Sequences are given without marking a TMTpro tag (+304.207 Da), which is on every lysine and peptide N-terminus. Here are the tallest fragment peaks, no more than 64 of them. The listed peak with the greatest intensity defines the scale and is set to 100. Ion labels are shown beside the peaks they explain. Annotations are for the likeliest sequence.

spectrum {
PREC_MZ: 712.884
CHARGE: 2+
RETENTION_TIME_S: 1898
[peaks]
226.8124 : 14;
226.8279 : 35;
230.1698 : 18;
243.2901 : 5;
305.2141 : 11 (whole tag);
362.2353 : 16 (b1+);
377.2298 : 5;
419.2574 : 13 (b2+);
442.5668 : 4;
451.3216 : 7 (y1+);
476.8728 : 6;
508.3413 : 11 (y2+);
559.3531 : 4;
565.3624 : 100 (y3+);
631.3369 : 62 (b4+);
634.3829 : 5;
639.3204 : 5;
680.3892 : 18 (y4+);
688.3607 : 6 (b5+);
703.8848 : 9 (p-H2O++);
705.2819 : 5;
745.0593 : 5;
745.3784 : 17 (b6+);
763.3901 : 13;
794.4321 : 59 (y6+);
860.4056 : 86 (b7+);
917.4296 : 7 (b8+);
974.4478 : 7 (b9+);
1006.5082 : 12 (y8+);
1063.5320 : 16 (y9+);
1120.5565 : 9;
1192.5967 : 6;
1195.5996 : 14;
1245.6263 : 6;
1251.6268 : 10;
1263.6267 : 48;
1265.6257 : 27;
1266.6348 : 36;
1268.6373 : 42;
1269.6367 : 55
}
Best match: GGPDGGN[Deamidated]GGK
Certainty: firm
Mods: deamidation on N7 | Backbone bonds with an ion: 8 of 9 | Protein's organism: Bdellovibrio bacteriovorus | Observed mass: 1423.753 Da

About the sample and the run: Peptides were generated by digestion with trypsin. MS instrument: Orbitrap Fusion Lumos.